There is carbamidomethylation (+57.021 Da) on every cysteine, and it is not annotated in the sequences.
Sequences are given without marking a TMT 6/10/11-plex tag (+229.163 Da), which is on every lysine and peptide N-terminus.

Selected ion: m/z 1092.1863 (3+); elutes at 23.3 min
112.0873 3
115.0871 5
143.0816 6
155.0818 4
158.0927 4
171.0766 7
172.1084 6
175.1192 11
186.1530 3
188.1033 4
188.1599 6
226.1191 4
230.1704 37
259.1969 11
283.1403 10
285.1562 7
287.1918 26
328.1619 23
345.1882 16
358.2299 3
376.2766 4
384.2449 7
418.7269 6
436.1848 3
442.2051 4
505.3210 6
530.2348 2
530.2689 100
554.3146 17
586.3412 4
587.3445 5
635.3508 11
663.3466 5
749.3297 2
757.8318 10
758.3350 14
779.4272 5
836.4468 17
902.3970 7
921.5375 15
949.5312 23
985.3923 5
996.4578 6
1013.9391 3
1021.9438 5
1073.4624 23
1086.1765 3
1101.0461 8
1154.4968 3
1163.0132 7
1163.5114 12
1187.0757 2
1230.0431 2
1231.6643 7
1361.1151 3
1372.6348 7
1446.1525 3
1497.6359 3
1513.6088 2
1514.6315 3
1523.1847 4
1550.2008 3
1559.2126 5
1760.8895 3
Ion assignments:
- 175.1192: y1
- 345.1882: y3
- 1163.5114: y24²⁺
- 1446.1525: y31²⁺
- 287.1918: b1
- 384.2449: b2
- 554.3146: b4
- 949.5312: b9
- 1231.6643: b12
- 158.0927: y1-NH3
- 328.1619: y3-NH3
- 1013.9391: y21-NH3²⁺
- 259.1969: a1
- 921.5375: a9
- 226.1191: internal GAP
- 283.1403: internal GPQ
- 285.1562: internal GAVG
- 112.0873: immonium R-NH3
- 230.1704: whole tag
Possible identities:
1. GPP[+15.9949]GAVGAPGPQGFQGP[+15.9949]AGEP[+15.9949]GEP[+15.9949]GQTGP[+15.9949]AGP[+15.9949]R: speculative, 25%
Precursor neutral mass: 3273.537 Da

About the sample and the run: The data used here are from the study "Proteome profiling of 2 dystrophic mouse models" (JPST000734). This sample is of Mus musculus origin. Recorded for this sample: strain: C57BL/6 background; material: tibialis anterior muscle; health: mixed: healthy and Duchenne muscular dystrophy models; multiplexed genotypes: wild type, mdx, mdx52 (3 mice each); fraction: IEF fraction 48. Protein digestion was performed with trypsin. Precursors were fragmented using HCD; instrument: Q Exactive.